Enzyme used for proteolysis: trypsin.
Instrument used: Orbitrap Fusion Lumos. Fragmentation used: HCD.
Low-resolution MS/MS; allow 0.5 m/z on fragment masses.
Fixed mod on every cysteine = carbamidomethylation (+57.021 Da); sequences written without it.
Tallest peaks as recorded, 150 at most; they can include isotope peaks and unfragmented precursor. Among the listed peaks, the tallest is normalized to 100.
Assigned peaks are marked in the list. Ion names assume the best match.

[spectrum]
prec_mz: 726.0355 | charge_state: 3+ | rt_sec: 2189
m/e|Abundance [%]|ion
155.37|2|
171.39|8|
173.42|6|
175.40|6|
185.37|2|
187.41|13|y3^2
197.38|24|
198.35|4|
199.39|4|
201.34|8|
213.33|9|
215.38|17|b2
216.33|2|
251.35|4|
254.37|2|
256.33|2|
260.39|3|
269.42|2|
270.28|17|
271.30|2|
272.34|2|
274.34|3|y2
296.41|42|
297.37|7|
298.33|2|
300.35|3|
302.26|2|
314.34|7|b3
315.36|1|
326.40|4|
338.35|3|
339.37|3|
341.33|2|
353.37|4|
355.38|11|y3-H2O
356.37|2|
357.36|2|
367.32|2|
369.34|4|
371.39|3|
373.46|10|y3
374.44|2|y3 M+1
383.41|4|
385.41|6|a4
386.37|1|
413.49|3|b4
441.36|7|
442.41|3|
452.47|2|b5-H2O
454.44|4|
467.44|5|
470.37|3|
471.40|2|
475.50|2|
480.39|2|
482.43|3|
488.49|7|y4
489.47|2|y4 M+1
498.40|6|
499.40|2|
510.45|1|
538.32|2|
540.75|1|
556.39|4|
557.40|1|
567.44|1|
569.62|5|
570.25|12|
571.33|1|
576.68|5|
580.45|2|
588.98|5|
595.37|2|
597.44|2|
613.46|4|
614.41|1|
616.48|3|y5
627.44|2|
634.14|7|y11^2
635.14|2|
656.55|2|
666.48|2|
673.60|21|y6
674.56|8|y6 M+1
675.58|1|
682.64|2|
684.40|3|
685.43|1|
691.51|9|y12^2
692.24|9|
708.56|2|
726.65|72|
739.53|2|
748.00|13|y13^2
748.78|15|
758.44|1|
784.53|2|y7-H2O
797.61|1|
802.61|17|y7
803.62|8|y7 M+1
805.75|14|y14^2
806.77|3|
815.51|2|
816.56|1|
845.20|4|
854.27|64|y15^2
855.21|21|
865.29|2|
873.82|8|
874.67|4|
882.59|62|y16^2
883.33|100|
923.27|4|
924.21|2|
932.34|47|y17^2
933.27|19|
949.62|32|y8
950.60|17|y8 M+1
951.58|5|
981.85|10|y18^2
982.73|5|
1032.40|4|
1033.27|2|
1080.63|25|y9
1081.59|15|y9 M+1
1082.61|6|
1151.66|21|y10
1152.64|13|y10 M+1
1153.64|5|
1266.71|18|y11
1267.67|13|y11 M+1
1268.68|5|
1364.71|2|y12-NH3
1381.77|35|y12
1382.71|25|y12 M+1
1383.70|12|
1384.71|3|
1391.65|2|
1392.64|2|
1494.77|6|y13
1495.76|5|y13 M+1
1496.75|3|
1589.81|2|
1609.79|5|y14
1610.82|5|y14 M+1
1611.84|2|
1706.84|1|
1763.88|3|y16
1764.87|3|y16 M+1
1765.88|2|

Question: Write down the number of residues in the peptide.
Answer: It contains 20 residues.

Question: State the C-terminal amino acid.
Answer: Arginine, symbol R.

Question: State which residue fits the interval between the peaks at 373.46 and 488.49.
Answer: Difference 115.03, in line with aspartate (D) (residue mass 115.03).

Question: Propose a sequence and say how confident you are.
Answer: ITVVGPDIDDAMFEGKDVVR (confidence 0.99)

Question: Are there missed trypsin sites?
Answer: 1 (after K16).

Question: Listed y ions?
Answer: y2, y3, y4, y5, y6, y7, y8, y9, y10, y11, y12, y13, y14, y15, y16, y17 and y18.

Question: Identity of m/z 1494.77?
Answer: m/z: 1494.77 | Ion: y13 | Description: the last 13 residues (IDDAMFEGKDVVR), charge 1+

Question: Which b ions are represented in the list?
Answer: b2, b3 and b4.